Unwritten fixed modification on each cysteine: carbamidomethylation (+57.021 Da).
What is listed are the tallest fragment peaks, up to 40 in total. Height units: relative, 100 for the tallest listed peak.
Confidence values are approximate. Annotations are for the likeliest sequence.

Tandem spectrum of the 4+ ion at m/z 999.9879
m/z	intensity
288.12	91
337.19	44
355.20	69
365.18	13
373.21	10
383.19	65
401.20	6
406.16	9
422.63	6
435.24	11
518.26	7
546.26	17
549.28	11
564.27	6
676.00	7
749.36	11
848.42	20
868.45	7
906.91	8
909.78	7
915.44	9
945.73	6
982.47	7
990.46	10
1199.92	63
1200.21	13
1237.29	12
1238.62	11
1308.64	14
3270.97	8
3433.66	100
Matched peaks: 435.24: y3 +CKK, 549.28: y4 +N, 749.36: y6 +AE, 848.42: y7 +V, 3433.66: y30, 1237.29: y32(3+) +LY, 288.12: b3 +EGT, 401.20: b4 +L, 564.27: b5 +Y, 383.19: b4-H2O, 546.26: b5-H2O, 990.46: b9-H2O, 373.21: a4
First choice: EGTLYDTVEFVRPDVIALGYDQAHSEKDVAENCKK
Conf.: 0.60
Lower-ranked matches: something else (0.40)
Observed mass: 3995.922 Da

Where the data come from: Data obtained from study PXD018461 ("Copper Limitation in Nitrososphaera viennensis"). Sample from Nitrososphaera viennensis EN76. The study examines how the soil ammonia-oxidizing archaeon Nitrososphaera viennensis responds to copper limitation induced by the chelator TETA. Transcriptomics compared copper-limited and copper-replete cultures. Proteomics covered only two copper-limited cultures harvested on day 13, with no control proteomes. Conditions of this sample: strain: EN76; material: cells; treatment: copper limitation (TETA chelator); time: 13 days; extract: TRIzol protein extract. Proteolytic enzyme: trypsin. Analysis was carried out on Q Exactive Plus. Fragment peaks have been charge-reduced to 1+ wherever their charge could be determined.